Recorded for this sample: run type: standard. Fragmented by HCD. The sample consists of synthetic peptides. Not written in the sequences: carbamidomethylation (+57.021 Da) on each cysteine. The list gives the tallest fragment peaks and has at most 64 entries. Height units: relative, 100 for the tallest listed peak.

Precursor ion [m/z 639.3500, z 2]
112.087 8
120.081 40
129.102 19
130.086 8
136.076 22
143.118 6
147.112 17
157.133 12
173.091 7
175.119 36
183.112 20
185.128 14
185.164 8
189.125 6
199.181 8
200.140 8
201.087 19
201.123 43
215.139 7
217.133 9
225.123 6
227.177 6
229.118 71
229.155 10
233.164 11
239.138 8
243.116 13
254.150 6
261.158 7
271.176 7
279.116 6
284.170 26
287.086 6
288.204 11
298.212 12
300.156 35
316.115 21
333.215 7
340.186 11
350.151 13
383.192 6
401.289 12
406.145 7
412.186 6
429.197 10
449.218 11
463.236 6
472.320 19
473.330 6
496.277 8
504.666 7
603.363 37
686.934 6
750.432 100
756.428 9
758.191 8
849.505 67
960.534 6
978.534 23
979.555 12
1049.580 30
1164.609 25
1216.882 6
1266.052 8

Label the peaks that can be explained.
{"y1": 175.119, "y2": 288.204, "y3": 401.289, "y4": 472.320, "y5": 603.363, "y6": 750.432, "y7": 849.505, "y8": 978.534, "y9": 1049.580, "y10": 1164.609, "b2": 229.118, "b3": 300.156, "b4": 429.197, "y2-NH3": 271.176, "y8-H2O": 960.534, "a2": 201.123, "internal AL-CO": 157.133, "internal AE-CO": 173.091, "internal AL": 185.128, "internal LL-CO": 199.181, "internal AE": 201.087, "internal LL": 227.177, "internal FM": 279.116, "internal ALL": 298.212, "internal DAE": 316.115, "internal FMA": 350.151, "internal VFMA": 449.218, "internal FMAL": 463.236, "imm(R-NH3)": 112.087, "imm(F)": 120.081}

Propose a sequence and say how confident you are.
LDAEVFMALLR [0.99]